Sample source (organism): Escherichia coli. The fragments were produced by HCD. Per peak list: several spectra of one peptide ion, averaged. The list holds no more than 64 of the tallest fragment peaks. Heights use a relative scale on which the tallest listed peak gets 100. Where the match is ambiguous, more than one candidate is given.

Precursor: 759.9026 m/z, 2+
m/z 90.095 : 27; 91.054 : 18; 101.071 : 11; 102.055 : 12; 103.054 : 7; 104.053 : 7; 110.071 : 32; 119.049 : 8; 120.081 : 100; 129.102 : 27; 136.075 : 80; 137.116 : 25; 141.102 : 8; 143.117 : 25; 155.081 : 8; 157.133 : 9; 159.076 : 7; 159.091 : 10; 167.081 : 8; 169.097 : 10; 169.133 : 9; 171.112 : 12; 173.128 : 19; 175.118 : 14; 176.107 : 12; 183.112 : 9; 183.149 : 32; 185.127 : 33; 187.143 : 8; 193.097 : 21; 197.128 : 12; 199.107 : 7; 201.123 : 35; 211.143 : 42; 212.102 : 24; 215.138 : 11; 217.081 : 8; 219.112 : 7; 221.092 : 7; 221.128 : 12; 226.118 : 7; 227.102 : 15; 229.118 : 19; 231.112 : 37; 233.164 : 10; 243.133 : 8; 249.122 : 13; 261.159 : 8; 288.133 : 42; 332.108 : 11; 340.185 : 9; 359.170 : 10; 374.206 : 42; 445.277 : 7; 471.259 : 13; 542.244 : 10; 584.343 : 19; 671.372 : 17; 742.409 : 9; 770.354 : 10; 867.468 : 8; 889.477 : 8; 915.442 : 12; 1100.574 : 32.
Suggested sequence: FTGIPNFAPELFR(+10)
Conf.: almost certain
Mods: a heavy SILAC label on R13; Monoisotopic mass: 1517.7906 Da; Matched intensity: 30%; Backbone bonds with an ion: 7 of 12; From protein: Peptide chain release factor RF3 (prfC, P0A7I4); Protein positions: 387-399; Species: Escherichia coli; Stretches of unproven order: F1-T2, G3-I4, P5-N6, P9-E10, L11-F12
Peaks accounted for: imm E at 102.055, imm F at 120.081, y1 at 185.127, a2 at 221.128, b2-H2O at 231.112, b2 at 249.122, b3-H2O at 288.133, internal PEL at 340.185, internal PNF at 359.170, y3 at 445.277, y5 at 671.372, y6 at 742.409, y7 at 889.477, y9 at 1100.574